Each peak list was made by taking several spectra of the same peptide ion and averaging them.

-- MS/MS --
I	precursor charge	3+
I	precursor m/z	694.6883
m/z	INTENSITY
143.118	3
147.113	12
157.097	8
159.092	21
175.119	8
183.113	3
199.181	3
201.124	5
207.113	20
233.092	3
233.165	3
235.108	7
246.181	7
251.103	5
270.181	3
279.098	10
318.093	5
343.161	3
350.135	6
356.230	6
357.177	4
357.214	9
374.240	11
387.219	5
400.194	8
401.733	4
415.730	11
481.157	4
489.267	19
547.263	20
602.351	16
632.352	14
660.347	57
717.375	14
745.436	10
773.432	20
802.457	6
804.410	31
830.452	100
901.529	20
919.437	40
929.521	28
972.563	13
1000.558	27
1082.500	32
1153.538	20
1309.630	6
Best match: RNEFIIGVAYDSDIDQVK (prob. 99%)
Modifications: none; Chemical formula: C92H144N24O31; Calculated mass: 2081.0429 Da; Intensity explained: 92%; Protein's organism: Escherichia coli
Peaks accounted for: 147.113 -> y1; 157.097 -> int(GV); 207.113 -> int(AY-CO); 235.108 -> int(AY); 246.181 -> y2; 251.103 -> int(YD-CO); 270.181 -> int(IGV); 279.098 -> int(YD); 318.093 -> int(DSD); 343.161 -> int(DQV); 350.135 -> int(AYD); 356.230 -> y3-H2O; 357.177 -> int(IDQ); 357.214 -> y3-NH3; 374.240 -> y3; 387.219 -> b6++; 400.194 -> b3; 415.730 -> b7++; 481.157 -> int(YDSD); 489.267 -> y4; 547.263 -> b4; 602.351 -> y5; 632.352 -> a5; 660.347 -> b5; 717.375 -> y6; 745.436 -> a6; 773.432 -> b6; 802.457 -> a7; 804.410 -> y7; 830.452 -> b7; 901.529 -> a8; 919.437 -> y8; 929.521 -> b8; 972.563 -> a9; 1000.558 -> b9; 1082.500 -> y9; 1153.538 -> y10; 1309.630 -> y12

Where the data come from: The sample derives from Escherichia coli. Dissociation method: HCD.